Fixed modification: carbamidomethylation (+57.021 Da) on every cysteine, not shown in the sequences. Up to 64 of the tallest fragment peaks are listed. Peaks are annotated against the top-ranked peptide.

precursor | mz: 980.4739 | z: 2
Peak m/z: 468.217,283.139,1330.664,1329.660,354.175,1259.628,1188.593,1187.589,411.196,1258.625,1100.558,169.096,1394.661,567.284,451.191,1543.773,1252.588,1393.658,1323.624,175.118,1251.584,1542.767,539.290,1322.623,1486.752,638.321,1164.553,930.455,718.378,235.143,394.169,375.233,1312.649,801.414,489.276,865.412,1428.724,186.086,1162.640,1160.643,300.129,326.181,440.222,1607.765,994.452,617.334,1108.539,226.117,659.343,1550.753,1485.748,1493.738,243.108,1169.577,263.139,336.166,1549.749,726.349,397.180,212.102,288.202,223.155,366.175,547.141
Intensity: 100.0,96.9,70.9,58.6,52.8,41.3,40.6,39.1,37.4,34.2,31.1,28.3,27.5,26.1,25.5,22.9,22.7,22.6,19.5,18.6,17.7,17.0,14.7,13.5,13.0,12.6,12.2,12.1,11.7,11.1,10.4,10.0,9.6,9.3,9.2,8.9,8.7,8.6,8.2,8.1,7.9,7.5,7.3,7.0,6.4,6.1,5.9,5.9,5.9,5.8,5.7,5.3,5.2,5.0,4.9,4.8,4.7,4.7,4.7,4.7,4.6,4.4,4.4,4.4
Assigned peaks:
- y1+ +R, 175.118
- y2+ +I, 288.202
- y3+ +S, 375.233
- y4+ +N, 489.276
- y5+ +Q, 617.334
- y6+ +T, 718.378
- y7+ +M[+15.9949], 865.412
- y8+ +E, 994.452
- y10+ +GL, 1164.553
- y11+ +S, 1251.584
- y12+ +A, 1322.623
- y13+ +A, 1393.658
- y15+ +GV, 1549.749
- b2+ +[+26.0157]-AA, 169.096
- b3+ +N, 283.139
- b4+ +A, 354.175
- b5+ +G, 411.196
- b6+ +G, 468.217
- b7+ +V, 567.284
- b8+ +A, 638.321
- y7-CH4SO+, 801.414
- y8-CH4SO+, 930.455
- y10-CH4SO+, 1100.558
- y11-CH4SO+, 1187.589
- y12-CH4SO+, 1258.625
- y13-CH4SO+, 1329.660
- y15-CH4SO+, 1485.748
- y16-CH4SO+, 1542.767
- b4-H2O+, 336.166
- b5-NH3+, 394.169
- b6-NH3+, 451.191
- a4+, 326.181
- a6+, 440.222
- a7+, 539.290
- internal-AN, 186.086
- internal-QN, 243.108
- internal-NAGG, 300.129
- y11-CH4SO+ iso1, 1188.593
- y11+ iso1, 1252.588
- y12-CH4SO+ iso1, 1259.628
- y12+ iso1, 1323.624
- y13-CH4SO+ iso1, 1330.664
- y13+ iso1, 1394.661
- y16-CH4SO+ iso1, 1543.773
- y15+ iso1, 1550.753
Best match: [+26.0157]-AANAGGVAASGLEM[+15.9949]TQNSIR
Estimated confidence: 90%
Next best: none found
PTMs: an acetaldehyde adduct on the N-terminus and oxidation on M14
Calculated mass: 1958.9480 Da
Bonds covered: 17 of 19
Source protein: Glutamate dehydrogenase (Fjoh_0708, A5FM33)
Position in protein: 370-389
Taxon: Flavobacterium johnsoniae
Measured neutral mass: 1958.933 Da

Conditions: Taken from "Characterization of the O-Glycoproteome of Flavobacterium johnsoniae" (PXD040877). The sample under study is from Flavobacterium johnsoniae UW101. The peptides come from proteins digested with trypsin. The experiment used Orbitrap Fusion Lumos as its mass spectrometer.